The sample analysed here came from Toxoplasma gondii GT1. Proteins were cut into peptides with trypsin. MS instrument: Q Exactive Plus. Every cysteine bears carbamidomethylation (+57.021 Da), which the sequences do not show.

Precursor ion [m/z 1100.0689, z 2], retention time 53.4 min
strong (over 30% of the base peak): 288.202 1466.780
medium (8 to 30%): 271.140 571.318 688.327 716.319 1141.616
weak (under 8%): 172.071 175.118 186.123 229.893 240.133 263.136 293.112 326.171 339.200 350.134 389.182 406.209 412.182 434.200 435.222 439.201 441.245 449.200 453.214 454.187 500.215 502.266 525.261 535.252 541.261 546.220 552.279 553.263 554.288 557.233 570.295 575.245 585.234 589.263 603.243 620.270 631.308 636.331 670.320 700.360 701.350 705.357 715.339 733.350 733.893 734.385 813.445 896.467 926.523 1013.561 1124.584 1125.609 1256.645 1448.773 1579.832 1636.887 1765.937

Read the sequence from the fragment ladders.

The precursor, m/z 1100.0689 with charge state 2+, has neutral mass 2198.123 Da.

y ladder as read from the C-terminus, with water plus a proton (19.018) as the base:
y1 175.118: +156.100 = R
y2 288.202: +113.084 = L/I
y 571.318: +283.116 = a gap (could be P + W, in either order)
y 700.360: +129.042 = E
y 813.445: +113.085 = L/I
y 926.523: +113.078 = L/I
y 1013.561: +87.038 = S
y 1141.616: +128.055 = Q
y 1256.645: +115.029 = D
y 1466.780: +210.135 = a gap (could be L/I + P, in either order)
y 1636.887: +170.107 = a gap (could be A + V, or G + L/I, in either order)
y 1765.937: +129.050 = E
The last y ion falls 433.19 short of MH+, which corresponds to a gap of unknown composition

The b series is read from the N-terminus and starts from a proton (1.007):
b2 172.071: +171.064 = a gap (could be G + N, in either order)
b3 271.140: +99.069 = V
b4 434.200: +163.060 = Y
b 620.270: +186.070 = a gap (could be W, or A + D, or E + G, in either order)
b 733.350: +113.080 = L/I

Joining the ladders at b 620.270 and y 1636.887: 57.02 = G

So far the sequence reads [171.064]VYEGL[210.135]DQSLLE[283.116]LR, with masses in place of the unread parts. Any L could be I.

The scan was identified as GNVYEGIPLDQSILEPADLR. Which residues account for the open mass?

171.064 Da is GN, whose residues add up to 171.064.
210.135 Da is PL, whose residues add up to 210.137.
283.116 Da is PAD, whose residues add up to 283.117.
Whole peptide: calculated 2198.122 Da, measured 2198.123.

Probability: 0.99
Annotation:
1466.780,y13+
288.202,y2+
571.318,y5+
1141.616,y10+
271.140,b3+
716.319,b7-NH3+
172.071,b2+
1636.887,y15+
813.445,y7+
700.360,y6+
603.243,b6-NH3+
733.350,b7+
1013.561,y9+
1256.645,y11+
705.357,a7+
620.270,b6+
326.171,internal PLD
1765.937,y16+
293.112,internal YE
350.134,internal YEG
1124.584,y10-NH3+
733.893,y13++
715.339,b7-H2O+
926.523,y8+
546.220,b5-NH3+
541.261,internal PLDQS
1448.773,y13-H2O+
175.118,y1+
263.136,internal VY
434.200,b4+
449.200,internal VYEG
554.288,y5-NH3+
406.209,a4+